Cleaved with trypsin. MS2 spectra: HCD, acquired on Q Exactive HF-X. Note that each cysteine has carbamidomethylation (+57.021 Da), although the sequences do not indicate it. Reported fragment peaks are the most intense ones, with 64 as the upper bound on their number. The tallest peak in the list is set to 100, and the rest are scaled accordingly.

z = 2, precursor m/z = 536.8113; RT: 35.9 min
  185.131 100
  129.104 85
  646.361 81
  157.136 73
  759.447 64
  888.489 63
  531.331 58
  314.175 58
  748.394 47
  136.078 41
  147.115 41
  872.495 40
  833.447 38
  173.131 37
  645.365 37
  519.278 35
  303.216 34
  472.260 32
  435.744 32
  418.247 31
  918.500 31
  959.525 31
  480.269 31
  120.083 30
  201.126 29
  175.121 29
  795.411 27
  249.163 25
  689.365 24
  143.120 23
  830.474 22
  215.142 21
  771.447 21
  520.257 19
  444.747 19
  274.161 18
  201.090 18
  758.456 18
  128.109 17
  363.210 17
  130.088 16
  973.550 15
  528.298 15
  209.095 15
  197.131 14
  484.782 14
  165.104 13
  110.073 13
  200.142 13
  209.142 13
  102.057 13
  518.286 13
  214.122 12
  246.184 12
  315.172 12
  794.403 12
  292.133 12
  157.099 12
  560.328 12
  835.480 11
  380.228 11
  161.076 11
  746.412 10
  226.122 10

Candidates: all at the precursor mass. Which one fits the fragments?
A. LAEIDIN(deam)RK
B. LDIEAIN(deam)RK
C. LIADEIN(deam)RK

A: LAEIDIN(deam)RK.

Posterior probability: 0.99
Fragment ions:
b2: 185.131
y1-H2O: 129.104
y5: 646.361
a2: 157.136
y6: 759.447
y7: 888.489
y4: 531.331
b3: 314.175
y1: 147.115
y2: 303.216
y7-H2O^2: 435.744
y3: 418.247
y8: 959.525
y8^2: 480.269
y7^2: 444.747
int. AE: 201.090
y1-NH3: 130.088
precursor-NH3^2: 528.298
imm E: 102.057
y5-NH3^2: 315.172
y6^2: 380.228